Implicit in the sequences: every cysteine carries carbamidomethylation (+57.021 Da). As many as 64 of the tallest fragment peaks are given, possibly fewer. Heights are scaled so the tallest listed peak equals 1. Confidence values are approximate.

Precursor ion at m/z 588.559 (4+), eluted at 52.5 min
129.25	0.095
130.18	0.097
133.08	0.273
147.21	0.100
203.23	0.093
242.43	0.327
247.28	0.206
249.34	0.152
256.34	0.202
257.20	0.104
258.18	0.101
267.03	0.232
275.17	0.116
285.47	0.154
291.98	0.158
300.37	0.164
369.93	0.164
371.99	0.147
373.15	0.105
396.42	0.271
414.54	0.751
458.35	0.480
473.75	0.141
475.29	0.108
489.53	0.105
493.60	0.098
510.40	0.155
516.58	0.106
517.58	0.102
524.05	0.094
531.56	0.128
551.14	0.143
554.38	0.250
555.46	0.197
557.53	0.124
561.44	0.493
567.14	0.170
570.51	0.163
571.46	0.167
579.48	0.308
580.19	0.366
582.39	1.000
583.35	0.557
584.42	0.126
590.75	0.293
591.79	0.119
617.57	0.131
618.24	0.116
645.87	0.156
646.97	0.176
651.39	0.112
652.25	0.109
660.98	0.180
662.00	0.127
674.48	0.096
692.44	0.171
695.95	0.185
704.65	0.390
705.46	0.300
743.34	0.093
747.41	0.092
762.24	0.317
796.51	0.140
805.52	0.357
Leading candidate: RGLSPACSDSSTLTLIHSALHK
Match confidence: almost certain
Lower-ranked matches: -
Mods: only the fixed ones
Calculated mass: 2350.2063 Da
Backbone bonds with an ion: 9 of 21
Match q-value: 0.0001
Protein: Rootletin (Crocc, Q8CJ40)
Taxon: Mus musculus
Order not fixed by the main ion series: R1-P5, C7-S8, T12-L15, H17-H21
Peak annotations: y1-NH3+ 130.18, y1+ 147.21, b5++ 256.34, b6+ 582.39, y11++ 617.57, y12++ 660.98, y6+ 692.44, y13++ 704.65, y14++ 762.24, y7+ 805.52

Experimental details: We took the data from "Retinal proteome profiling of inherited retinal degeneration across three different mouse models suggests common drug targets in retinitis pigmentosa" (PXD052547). Taxonomy: Mus musculus. The sample: material: retina; genotype: RhoP23H/WT heterozygous; health: retinitis pigmentosa model (autosomal dominant). Enzyme: trypsin. Peptides were fragmented with HCD and the spectra were recorded on Orbitrap Fusion Lumos. MS2 resolution: low (0.5 m/z tolerance).